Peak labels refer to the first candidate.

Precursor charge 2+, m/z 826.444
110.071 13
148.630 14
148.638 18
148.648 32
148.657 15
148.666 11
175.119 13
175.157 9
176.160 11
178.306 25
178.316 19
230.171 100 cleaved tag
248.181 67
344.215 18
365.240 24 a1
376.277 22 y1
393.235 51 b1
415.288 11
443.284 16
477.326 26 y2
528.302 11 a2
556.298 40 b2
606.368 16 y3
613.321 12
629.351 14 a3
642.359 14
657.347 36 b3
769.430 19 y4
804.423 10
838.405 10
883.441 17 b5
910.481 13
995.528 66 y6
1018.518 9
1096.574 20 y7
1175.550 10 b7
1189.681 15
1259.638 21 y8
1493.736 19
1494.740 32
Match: (+229.16)-YYTPEYETK(+229.16) (prob. 0.90)
Share of listed intensity explained: 54% | Backbone bonds with an ion: 7 of 8 | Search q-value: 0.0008 | Neutral mass: 1650.873 Da

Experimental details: The sample was obtained from Arabidopsis thaliana. Experimental condition: strain: Col-4; material: seedlings; genotype: wild type; medium: half-strength Murashige and Skoog, 1% sucrose, agar; fraction: 5. Proteolytic enzyme: trypsin. Which instrument and fragmentation? Orbitrap Fusion Lumos and HCD.